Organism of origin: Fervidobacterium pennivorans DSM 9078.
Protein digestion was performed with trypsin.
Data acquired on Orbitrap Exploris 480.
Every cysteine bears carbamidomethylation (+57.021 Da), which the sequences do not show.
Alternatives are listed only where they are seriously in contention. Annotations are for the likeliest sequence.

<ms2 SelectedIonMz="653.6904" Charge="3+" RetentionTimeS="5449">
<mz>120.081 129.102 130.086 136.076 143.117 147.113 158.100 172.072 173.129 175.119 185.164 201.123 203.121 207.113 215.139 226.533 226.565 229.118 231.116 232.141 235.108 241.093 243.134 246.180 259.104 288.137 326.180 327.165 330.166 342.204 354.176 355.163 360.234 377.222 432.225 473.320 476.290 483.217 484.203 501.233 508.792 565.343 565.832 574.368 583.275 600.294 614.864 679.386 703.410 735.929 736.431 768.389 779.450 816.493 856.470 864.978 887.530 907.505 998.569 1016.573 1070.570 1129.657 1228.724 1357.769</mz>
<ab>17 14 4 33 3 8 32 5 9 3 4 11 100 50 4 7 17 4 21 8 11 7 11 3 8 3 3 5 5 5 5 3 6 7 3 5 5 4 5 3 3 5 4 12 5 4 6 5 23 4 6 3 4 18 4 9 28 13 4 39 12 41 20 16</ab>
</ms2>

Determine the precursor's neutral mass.
That works out to 1958.049 Da: (m/z − 1.00728) × 3.

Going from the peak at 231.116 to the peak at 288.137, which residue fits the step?
Here the gap is 57.021, a match for glycine (G) with its residue mass of 57.021.

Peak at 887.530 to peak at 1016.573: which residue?
A gap of 129.043 fits glutamate (E), residue mass 129.043.

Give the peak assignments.
internal GN = 172.07; internal SL-CO = 173.13; y_1 = 175.12; internal SL = 201.12; a_2 = 203.12; internal TL = 215.14; internal EV = 229.12; b_2 = 231.12; y_2 = 232.14; internal GNS-H2O = 241.09; internal LE = 243.13; internal GNS = 259.10; b_3 = 288.14; internal SLE = 330.17; internal LEV = 342.20; y_3 = 360.23; y_4 = 473.32; y_9^2+ = 508.79; y_5 = 574.37; y_11^2+ = 614.86; y_12^2+ = 679.39; y_6 = 703.41; y_13^2+ = 735.93; y_13^2+ isotope = 736.43; y_14^2+ = 779.45; y_7 = 816.49; y_16-NH3^2+ = 856.47; y_16^2+ = 864.98; y_8 = 887.53; y_9-H2O = 998.57; y_9 = 1016.57; y_10 = 1129.66; y_11 = 1228.72; y_12 = 1357.77

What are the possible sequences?
MVGNSLEVLEAIETLKGR
Conf.: very high, 99%
Alternatives: nothing close
Apparently also in the isolation window: SFYGNFLVMVK, charge 2, m/z 652.84; its peaks: y_1 = 147.11; b_2 = 235.11; y_2 = 246.18; y_3 = 377.22; y_4 = 476.29; y_8 = 907.51; y_9 = 1070.57